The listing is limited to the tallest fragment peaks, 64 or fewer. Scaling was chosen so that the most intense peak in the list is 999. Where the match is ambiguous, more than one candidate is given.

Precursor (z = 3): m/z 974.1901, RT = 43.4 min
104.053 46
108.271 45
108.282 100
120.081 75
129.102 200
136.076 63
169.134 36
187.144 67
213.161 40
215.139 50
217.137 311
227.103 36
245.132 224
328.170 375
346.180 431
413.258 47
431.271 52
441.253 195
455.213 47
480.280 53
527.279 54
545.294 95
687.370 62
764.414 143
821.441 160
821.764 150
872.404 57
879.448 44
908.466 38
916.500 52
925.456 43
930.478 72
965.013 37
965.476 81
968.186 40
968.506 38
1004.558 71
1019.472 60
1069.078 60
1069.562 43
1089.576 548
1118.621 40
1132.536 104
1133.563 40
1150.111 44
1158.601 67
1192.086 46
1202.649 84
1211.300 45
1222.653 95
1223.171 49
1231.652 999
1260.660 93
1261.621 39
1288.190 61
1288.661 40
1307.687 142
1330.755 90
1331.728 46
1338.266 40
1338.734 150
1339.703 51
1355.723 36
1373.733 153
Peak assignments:
ion	m/z
y21^2	1231.652
y9	1089.576
b3	346.180
b3-18	328.170
a2	217.137
b2	245.132
y1-18	129.102
b4-18	441.253
y23^2	1338.734
y6	764.414
y21-18^2	1222.653
y9^2	545.294
y11	1330.755
y10	1202.649
imm(F)	120.081
y17^2	1004.558
IT-28 internal	187.144
y22^2	1288.190
y18^2	1069.078
y4	480.280
b16^2	916.500
IT internal	215.139
PEVE internal	455.213
imm(M)	104.053
y7	879.448
p-18^3	968.186
y19^2	1118.621
p-17^3	968.506
b17^2	965.013
PE internal	227.103
Suggested sequence: MITIPEVEKSSDFIKIPIDHFFSVK (confidence 0.99)
Mods: none
Chemical formula: C137H214N30O38S
Mass error: +1.0 ppm
Share of listed intensity explained: 68%
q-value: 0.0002
Neutral mass: 2919.548 Da
Order not shown by the fragments: M1-I2, P5-E6, K9-I14, H20-F21, F22-K25

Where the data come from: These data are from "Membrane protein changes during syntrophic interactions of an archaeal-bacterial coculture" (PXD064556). Organisms in this study: Nitratidesulfovibrio vulgaris str. Hildenborough and Methanococcus maripaludis S2. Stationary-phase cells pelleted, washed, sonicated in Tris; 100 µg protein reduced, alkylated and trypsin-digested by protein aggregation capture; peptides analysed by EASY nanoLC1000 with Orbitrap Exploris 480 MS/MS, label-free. Recorded for this sample: treatment: monoculture; material: whole cells; medium: CCMA medium, anaerobic, 37 °C; time: stationary phase. The proteins underwent trypsin digestion. For these measurements the instrument was Orbitrap Exploris 480 and fragmentation was done by HCD.